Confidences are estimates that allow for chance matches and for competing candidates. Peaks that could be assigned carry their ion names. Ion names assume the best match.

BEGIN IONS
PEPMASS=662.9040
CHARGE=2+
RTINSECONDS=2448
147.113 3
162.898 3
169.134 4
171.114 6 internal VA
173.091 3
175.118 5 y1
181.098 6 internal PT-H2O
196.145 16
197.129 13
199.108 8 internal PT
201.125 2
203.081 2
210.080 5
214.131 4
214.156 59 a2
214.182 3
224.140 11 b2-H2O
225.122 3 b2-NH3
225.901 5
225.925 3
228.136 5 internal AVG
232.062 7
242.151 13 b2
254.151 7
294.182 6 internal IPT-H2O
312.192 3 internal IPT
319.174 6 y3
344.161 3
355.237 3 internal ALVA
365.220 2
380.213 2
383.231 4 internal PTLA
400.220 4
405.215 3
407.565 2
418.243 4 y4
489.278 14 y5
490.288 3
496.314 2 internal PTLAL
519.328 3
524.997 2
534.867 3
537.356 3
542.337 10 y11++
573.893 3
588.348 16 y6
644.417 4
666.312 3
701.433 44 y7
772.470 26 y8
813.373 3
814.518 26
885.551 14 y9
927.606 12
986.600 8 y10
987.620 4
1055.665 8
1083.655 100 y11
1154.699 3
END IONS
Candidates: {"QIPTLALVAVGSR": "99%"}
Modified residues: none
Formula: C59H105N17O17
Precursor mass error: +4.5 ppm
Intensity explained: 68%
Backbone bonds with an ion: 10 of 12
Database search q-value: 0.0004
Observed mass: 1323.793 Da

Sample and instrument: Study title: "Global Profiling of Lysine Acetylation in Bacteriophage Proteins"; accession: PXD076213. The study profiles lysine acetylation across the proteome of the Acinetobacter baumannii phage vB_AbaM_DLP3. It compares purified phage particles with phage-infected host cells sampled 15 minutes after infection, and tests several protein solubilisation methods (urea, RapiGest, deoxycholate) to improve coverage. Digestion protease: trypsin. Setup: Q Exactive HF, HCD.